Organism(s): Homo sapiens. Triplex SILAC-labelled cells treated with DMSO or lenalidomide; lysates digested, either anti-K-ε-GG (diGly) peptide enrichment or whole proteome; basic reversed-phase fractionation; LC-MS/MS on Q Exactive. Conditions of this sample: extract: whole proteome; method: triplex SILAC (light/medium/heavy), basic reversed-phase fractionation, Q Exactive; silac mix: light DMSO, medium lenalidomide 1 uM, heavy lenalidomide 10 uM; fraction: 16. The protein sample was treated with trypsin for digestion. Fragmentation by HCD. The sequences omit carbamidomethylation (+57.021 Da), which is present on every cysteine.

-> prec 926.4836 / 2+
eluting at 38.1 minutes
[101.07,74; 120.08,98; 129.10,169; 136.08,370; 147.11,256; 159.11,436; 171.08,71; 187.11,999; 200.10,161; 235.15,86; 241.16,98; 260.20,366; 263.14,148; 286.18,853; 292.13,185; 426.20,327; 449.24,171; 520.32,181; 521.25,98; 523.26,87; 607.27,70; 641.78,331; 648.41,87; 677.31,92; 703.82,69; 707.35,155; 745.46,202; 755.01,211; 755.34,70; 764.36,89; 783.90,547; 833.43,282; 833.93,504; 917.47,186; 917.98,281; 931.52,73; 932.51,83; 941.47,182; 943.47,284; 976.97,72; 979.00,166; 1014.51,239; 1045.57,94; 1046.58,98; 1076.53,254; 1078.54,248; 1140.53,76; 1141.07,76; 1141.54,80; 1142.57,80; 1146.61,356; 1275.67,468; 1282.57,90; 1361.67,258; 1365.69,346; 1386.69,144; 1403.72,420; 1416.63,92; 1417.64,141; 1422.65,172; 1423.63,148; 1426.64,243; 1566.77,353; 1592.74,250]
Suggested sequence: SVVYQETNGETRVEIK, 99%
Mods: none; Molecular formula: C79H130N22O29; Calculated monoisotopic mass: 1850.9374 Da; Protein: Phosphoribosyl pyrophosphate synthase-associated protein 1 (PRPSAP1, Q14558); Organism: Homo sapiens; Precursor neutral mass: 1850.953 Da; Stretches of unproven order: S1-V2, G9-E10, T11-E14
Labelled peaks: [(147.11, "y(1)"), (260.20, "y(2)"), (745.46, "y(6)"), (931.52, "y(8)"), (1045.57, "y(9)"), (1146.61, "y(10)"), (1275.67, "y(11)"), (1403.72, "y(12)"), (1566.77, "y(13)"), (783.90, "y(13)++"), (833.43, "y(14)++"), (187.11, "b(2)"), (286.18, "b(3)"), (449.24, "b(4)"), (1592.74, "b(14)"), (129.10, "y(1)-H2O"), (1386.69, "y(12)-NH3"), (159.11, "a(2)"), (917.47, "p-H2O++"), (917.98, "p-NH3++"), (235.15, "internal VY-CO"), (263.14, "internal VY"), (292.13, "internal YQ"), (101.07, "imm. Q"), (136.08, "imm. Y"), (833.93, "y(14)++ isotope")]